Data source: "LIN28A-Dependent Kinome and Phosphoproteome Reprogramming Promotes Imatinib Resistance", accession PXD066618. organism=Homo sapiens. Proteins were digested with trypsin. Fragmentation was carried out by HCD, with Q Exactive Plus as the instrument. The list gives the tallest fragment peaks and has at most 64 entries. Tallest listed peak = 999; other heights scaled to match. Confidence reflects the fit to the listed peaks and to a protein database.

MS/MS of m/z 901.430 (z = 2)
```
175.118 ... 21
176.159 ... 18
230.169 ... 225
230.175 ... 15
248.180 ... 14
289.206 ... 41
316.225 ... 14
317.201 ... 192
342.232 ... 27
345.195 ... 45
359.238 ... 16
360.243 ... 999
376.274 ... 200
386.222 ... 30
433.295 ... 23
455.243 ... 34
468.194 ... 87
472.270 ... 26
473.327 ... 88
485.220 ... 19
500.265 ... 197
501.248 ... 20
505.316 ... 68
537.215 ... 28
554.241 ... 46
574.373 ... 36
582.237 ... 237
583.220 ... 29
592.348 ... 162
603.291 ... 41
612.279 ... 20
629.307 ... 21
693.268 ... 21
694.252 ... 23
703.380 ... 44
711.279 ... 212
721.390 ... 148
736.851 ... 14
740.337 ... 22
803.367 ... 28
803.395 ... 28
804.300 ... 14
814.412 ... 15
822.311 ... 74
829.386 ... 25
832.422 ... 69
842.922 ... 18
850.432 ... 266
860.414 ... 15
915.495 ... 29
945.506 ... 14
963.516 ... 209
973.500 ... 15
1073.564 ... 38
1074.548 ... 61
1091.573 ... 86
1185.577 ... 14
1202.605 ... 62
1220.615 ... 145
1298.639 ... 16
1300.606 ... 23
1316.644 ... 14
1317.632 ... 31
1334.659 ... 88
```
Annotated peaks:
| m/z | ion |
|---|---|
| 376.27 | y1 |
| 505.32 | y2 |
| 592.35 | y3 |
| 721.39 | y4 |
| 850.43 | y5 |
| 963.52 | y6 |
| 1091.57 | y7 |
| 1220.62 | y8 |
| 1334.66 | y9 |
| 317.20 | b1 |
| 468.19 | b2 |
| 582.24 | b3 |
| 711.28 | b4 |
| 703.38 | y4-18 |
| 832.42 | y5-18 |
| 945.51 | y6-18 |
| 1073.56 | y7-18 |
| 1074.55 | y7-17 |
| 1202.61 | y8-18 |
| 1316.64 | y9-18 |
| 1317.63 | y9-17 |
| 693.27 | b4-18 |
| 694.25 | b4-17 |
| 822.31 | b5-17 |
| 289.21 | a1 |
| 554.24 | a3 |
| 230.17 | whole tag |
Ranked matches:
- [+229.1629]-SC[+47.9847]NEQIEESEK[+229.1629], 0.90
Modified residues: a TMT 6/10/11-plex tag on the N-terminus, trioxidation on C2 and a TMT 6/10/11-plex tag on K11
Formula: C66[13C]8H122N16[15N]2O31S
Theoretical neutral mass: 1800.8453 Da
Intensity explained: 58%
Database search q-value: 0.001
Protein's organism: Homo sapiens
Measured neutral mass: 1800.845 Da